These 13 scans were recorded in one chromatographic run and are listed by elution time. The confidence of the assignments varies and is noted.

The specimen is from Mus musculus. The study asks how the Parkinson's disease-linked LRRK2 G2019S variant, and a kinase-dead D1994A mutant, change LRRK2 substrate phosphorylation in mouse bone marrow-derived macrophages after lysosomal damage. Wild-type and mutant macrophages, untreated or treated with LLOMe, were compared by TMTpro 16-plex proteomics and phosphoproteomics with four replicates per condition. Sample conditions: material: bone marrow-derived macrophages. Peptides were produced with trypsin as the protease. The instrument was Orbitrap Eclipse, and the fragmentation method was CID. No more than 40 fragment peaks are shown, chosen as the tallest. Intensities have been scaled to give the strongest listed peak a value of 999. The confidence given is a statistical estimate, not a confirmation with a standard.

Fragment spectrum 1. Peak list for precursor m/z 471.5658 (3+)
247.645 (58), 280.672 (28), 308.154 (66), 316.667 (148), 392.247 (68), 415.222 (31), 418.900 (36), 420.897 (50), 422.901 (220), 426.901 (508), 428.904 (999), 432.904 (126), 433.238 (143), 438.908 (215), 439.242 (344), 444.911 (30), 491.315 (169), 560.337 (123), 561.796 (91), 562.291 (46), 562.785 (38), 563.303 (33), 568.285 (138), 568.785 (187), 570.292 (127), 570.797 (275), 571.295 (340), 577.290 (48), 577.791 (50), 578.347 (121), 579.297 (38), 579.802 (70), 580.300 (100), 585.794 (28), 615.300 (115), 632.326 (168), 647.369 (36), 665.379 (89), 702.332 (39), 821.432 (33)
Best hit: (tmtpro)-SVSSSS(ph)YRR
Match confidence: leaning, 80%
Alternative assignments: (tmtpro)-SVSSS(ph)SYRR (doubtful, 20%)
The fragments leave the site open.
Peaks accounted for for the leading candidate:
precursor-H3PO4(3+)+i	439.24
b8-H3PO4(2+)+i	571.30
b8-H3PO4(2+)	570.80
precursor-H3PO4(3+)	438.91
b2	491.32
b3-H2O	560.34
b3	578.35
b4	665.38
b1	392.25
y3(2+)	247.65
b4-H2O	647.37
y4-H3PO4	563.30
b6-H3PO4	821.43

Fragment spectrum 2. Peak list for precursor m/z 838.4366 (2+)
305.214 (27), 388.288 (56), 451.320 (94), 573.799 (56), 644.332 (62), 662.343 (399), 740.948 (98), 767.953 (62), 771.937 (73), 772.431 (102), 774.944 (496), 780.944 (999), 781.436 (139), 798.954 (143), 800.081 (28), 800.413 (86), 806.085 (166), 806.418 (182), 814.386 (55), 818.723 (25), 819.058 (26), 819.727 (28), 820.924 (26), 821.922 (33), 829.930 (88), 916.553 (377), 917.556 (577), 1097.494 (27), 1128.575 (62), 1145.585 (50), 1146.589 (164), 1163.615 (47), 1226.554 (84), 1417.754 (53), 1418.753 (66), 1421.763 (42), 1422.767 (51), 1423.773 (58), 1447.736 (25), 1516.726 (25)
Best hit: (tmtpro)-SNSS(ph)PPRDK(tmtpro)
Match confidence: leaning, 75%
Alternative assignments: (tmtpro)-S(ph)NSSPPRDK(tmtpro) (doubtful, 10%)
The fragments leave the site open.
Peaks accounted for for the leading candidate:
b4-H3PO4	662.34
y5	916.55
y1	451.32
precursor-NH3(2+)	829.93
intact tag	305.21

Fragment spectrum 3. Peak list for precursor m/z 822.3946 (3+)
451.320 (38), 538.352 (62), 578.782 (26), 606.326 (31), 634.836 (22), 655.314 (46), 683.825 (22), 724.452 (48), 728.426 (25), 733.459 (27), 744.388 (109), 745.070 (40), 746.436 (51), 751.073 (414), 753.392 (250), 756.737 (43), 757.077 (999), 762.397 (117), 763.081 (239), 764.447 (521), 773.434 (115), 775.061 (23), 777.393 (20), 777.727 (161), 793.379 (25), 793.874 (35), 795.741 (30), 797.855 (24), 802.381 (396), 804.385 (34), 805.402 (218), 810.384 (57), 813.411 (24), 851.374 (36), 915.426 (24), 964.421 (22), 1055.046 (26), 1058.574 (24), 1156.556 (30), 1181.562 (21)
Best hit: (tmtpro)-RVSS(ph)ETHQGPGT(ph)PESK(tmtpro)
Match confidence: tentative, 50%
Alternative assignments: (tmtpro)-RVS(ph)SETHQGPGT(ph)PESK(tmtpro) (doubtful, 30%); (tmtpro)-RVSSET(ph)HQGPGT(ph)PESK(tmtpro) (doubtful, 5%)
The fragments leave the site open.
Peaks accounted for for the leading candidate:
y4	764.45
b12-H3PO4(2+)	802.38
y2	538.35
y4-H2O	746.44
b8(2+)	655.31
y1	451.32
b12(2+)	851.37
b8-H3PO4(2+)	606.33
y8	1156.56
y8(2+)	578.78
b14-H3PO4(2+)	915.43
y8-H3PO4	1058.57
b14(2+)	964.42
b9(2+)	683.83
b9-H3PO4(2+)	634.84
b7	1181.56
y12-H3PO4(2+)	777.39

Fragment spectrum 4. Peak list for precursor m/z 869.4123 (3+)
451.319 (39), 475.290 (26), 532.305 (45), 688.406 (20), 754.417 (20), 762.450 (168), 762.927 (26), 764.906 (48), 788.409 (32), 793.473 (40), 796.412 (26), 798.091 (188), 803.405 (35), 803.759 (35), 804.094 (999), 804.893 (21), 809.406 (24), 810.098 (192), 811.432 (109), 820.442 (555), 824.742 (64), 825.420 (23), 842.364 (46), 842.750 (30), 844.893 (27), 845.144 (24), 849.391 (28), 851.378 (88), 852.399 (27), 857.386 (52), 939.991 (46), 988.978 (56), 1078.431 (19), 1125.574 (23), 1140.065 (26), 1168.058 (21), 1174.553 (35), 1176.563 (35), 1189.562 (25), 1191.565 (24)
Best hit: (tmtpro)-RSAS(ph)PDYNRTNS(ph)PSSAK(tmtpro)
Match confidence: doubtful, 30%
Alternative assignments: (tmtpro)-RS(ph)AS(ph)PDYNRTNSPSSAK(tmtpro) (doubtful, 30%); (tmtpro)-RS(ph)ASPDYNRTNS(ph)PSSAK(tmtpro) (doubtful, 10%); (tmtpro)-RSAS(ph)PDY(ph)NRTNSPSSAK(tmtpro) (doubtful, 5%)
The fragments leave the site open.
Peaks accounted for for the leading candidate:
y5	793.47
y1	451.32
y11(2+)	804.89
b4-H3PO4	688.41

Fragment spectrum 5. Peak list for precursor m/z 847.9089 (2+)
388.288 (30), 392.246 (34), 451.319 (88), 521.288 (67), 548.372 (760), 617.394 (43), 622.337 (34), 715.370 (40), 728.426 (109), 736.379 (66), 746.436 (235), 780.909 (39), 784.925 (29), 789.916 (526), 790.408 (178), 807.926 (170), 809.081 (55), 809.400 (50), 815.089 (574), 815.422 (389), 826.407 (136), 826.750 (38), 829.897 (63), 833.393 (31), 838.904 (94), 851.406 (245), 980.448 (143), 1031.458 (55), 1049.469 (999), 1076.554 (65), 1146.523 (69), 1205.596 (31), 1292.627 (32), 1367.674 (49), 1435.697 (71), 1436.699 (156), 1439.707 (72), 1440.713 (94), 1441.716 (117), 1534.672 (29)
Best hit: (tmtpro)-YT(ph)TVMS(ph)PK(tmtpro)
Match confidence: doubtful, 20%
Alternative assignments: (tmtpro)-YTT(ph)VMS(ph)PK(tmtpro) (doubtful, 20%)
The fragments leave the site open.
Peaks accounted for for the leading candidate:
b6-H3PO4	1049.47
y2	548.37
b5	980.45
precursor-H2O(2+)	838.90
y1	451.32
b7-H3PO4	1146.52
y3-H3PO4	617.39
y3	715.37

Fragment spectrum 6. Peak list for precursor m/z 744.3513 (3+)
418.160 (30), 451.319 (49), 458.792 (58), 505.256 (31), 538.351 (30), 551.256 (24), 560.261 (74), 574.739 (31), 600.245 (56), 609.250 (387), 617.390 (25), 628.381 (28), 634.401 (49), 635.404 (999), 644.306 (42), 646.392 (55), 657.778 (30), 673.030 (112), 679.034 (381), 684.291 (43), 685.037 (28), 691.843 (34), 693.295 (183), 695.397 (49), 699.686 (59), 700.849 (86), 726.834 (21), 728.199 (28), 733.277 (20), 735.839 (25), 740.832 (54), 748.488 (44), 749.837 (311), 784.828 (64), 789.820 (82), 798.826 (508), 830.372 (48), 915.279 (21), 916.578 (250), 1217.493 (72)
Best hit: (tmtpro)-RS(ph)SDTC(cam)GS(ph)PALPSK(tmtpro)
Match confidence: tentative, 60%
Alternative assignments: (tmtpro)-RSS(ph)DTC(cam)GS(ph)PALPSK(tmtpro) (doubtful, 35%)
The fragments leave the site open.
Peaks accounted for for the leading candidate:
y3	635.40
b11(2+)	798.83
b8-H3PO4(2+)	609.25
b11-H3PO4(2+)	749.84
y6	916.58
b10-H3PO4(2+)	693.30
b11-H2O(2+)	789.82
b8-H3PO4	1217.49
y6(2+)	458.79
y1	451.32
b4	830.37
y4	748.49
b7(2+)	574.74
b9-H3PO4(2+)	657.78
y2	538.35
y3-H2O	617.39
b10-H2O(2+)	733.28

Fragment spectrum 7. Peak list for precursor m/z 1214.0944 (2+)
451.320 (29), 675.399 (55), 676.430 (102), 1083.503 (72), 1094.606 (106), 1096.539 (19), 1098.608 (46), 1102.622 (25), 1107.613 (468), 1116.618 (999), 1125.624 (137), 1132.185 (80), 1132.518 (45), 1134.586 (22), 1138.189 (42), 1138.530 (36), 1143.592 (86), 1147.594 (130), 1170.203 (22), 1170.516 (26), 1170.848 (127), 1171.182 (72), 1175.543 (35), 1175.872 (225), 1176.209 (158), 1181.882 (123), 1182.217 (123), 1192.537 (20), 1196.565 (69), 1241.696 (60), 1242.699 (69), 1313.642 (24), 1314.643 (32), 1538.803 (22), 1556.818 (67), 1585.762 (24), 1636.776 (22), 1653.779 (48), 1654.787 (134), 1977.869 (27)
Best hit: (tmtpro)-LSTS(ph)PATRDEAAS(ph)PGAK(tmtpro)
Match confidence: leaning, 75%
Alternative assignments: (tmtpro)-LS(ph)TSPATRDEAAS(ph)PGAK(tmtpro) (doubtful, 10%)
The fragments leave the site open.
Peaks accounted for for the leading candidate:
y13	1654.79
y4	676.43
y13-H3PO4	1556.82
b4-H3PO4	675.40
b13-H3PO4	1653.78
b9+i	1314.64
y1	451.32
b9	1313.64
y13-H2O	1636.78
y8-H2O	1096.54

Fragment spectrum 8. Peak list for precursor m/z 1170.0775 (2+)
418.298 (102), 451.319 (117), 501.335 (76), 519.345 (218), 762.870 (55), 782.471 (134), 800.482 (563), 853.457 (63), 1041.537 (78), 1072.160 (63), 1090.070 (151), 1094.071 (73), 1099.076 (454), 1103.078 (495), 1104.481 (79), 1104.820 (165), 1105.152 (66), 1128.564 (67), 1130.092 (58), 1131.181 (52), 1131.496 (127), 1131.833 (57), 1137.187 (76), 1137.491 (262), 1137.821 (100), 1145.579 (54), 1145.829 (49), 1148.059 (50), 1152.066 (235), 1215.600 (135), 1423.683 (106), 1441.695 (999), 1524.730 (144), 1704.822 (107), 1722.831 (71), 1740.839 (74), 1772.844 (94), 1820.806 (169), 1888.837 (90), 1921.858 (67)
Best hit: (tmtpro)-LTPTT(ph)PESSSTGTEDK(tmtpro)
Match confidence: confident, 98%
Alternative assignments: none close
Modified residues: a TMTpro tag on the N-terminus, phosphorylation on T5 and a TMTpro tag on K16
Formula: C83[13C]14H162N19[15N]4O40P
Peaks accounted for:
y11	1441.70
b5-H3PO4	800.48
b2	519.35
y14	1820.81
y12-H3PO4	1524.73
y9	1215.60
y1	451.32
y11-H2O	1423.68
b1	418.30
b15	1888.84
y7	1041.54
b2-H2O	501.34
y14-H3PO4	1722.83
y8	1128.56
y15	1921.86
y5	853.46
y12-H3PO4(2+)	762.87

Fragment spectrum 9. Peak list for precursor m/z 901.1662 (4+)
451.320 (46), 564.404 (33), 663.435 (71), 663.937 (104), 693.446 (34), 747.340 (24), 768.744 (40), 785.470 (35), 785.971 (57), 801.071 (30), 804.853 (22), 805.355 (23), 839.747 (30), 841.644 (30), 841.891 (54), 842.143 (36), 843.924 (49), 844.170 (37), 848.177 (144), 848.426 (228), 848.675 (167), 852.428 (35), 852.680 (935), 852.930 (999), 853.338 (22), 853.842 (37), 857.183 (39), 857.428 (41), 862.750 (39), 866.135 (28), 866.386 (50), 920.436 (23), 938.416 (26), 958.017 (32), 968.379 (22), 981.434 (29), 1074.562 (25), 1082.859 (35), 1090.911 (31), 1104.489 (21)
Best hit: (tmtpro)-QNGSNDS(ph)DRYS(ph)DNDEDSK(tmtpro)IELK(tmtpro)
Match confidence: tentative, 50%
Alternative assignments: (tmtpro)-QNGSNDS(ph)DRY(ph)SDNDEDSK(tmtpro)IELK(tmtpro) (doubtful, 20%); (tmtpro)-QNGSNDSDRY(ph)S(ph)DNDEDSK(tmtpro)IELK(tmtpro) (doubtful, 10%)
The fragments leave the site open.
Peaks accounted for for the leading candidate:
y6(2+)+i	663.94
y6(2+)	663.44
y8(2+)+i	785.97
y1	451.32
b12-H3PO4(2+)+i	853.84
y8(2+)	785.47
y3	693.45
y2	564.40
b6	920.44
b12-H3PO4(2+)	853.34
b8-H3PO4	1104.49

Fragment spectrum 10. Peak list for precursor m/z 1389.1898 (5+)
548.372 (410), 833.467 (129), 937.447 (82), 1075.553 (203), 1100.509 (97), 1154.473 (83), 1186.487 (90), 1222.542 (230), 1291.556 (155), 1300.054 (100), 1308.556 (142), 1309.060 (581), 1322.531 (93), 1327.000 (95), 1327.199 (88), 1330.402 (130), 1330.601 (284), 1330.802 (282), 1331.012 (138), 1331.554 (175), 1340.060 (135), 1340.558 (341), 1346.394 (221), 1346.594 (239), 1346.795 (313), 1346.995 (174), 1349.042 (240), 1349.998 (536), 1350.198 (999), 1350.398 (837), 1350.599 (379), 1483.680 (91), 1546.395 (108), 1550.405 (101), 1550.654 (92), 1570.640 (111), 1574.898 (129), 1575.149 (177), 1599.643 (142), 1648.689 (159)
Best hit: no peptide assigned

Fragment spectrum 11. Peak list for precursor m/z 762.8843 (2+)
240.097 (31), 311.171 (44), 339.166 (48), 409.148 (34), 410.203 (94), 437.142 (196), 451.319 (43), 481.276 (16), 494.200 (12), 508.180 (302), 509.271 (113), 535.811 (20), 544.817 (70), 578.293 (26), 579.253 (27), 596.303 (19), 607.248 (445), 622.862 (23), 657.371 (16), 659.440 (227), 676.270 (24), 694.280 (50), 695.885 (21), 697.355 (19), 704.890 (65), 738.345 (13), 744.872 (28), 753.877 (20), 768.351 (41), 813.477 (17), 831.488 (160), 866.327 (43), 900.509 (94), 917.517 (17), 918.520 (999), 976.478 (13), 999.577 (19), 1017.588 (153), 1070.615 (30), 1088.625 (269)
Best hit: unknown

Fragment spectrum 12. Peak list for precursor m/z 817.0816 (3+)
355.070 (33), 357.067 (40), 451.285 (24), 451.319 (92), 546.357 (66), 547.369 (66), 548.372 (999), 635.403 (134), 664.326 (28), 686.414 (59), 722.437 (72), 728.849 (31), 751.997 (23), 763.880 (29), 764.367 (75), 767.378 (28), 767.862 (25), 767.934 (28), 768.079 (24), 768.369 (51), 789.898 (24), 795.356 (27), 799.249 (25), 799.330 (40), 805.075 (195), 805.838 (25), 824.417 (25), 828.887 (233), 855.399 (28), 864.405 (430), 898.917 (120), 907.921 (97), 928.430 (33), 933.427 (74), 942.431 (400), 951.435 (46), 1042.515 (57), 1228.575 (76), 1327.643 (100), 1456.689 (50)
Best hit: (tmtpro)-ASLGS(ph)LEGEVEAEASSPK(tmtpro)
Match confidence: leaning, 75%
Alternative assignments: (tmtpro)-AS(ph)LGSLEGEVEAEASSPK(tmtpro) (doubtful, 15%)
The fragments leave the site open.
Peaks accounted for for the leading candidate:
y2	548.37
y3	635.40
b10	1327.64
y1	451.32
b9	1228.58
y4	722.44
b7	1042.52
b11	1456.69
y15-H2O(2+)	928.43

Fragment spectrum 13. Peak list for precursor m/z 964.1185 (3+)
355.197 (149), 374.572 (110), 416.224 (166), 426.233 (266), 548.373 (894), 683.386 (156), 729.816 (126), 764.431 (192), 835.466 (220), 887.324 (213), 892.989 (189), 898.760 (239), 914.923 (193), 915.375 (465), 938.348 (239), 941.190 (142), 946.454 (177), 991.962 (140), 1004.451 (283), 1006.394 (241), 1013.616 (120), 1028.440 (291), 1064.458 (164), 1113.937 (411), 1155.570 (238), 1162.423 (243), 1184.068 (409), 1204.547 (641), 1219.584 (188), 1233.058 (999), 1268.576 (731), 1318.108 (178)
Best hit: (ac)-AAAVAGPLAAGGEEAAASVS(ph)LPGS(ph)PGLPGSR
Match confidence: leaning, 70%
Alternative assignments: (ac)-AAAVAGPLAAGGEEAAAS(ph)VSLPGS(ph)PGLPGSR (doubtful, 15%)
The fragments leave the site open.
Peaks accounted for for the leading candidate:
y26(2+)	1233.06
y27(2+)	1268.58
y25(2+)	1204.55
y26-H3PO4(2+)	1184.07
y21(2+)	1028.44
y10	1004.45
b5	426.23
b10	835.47
b9	764.43
y27-H3PO4(2+)	1219.58
y28(2+)	1318.11
y4	416.22
y7	683.39
b4	355.20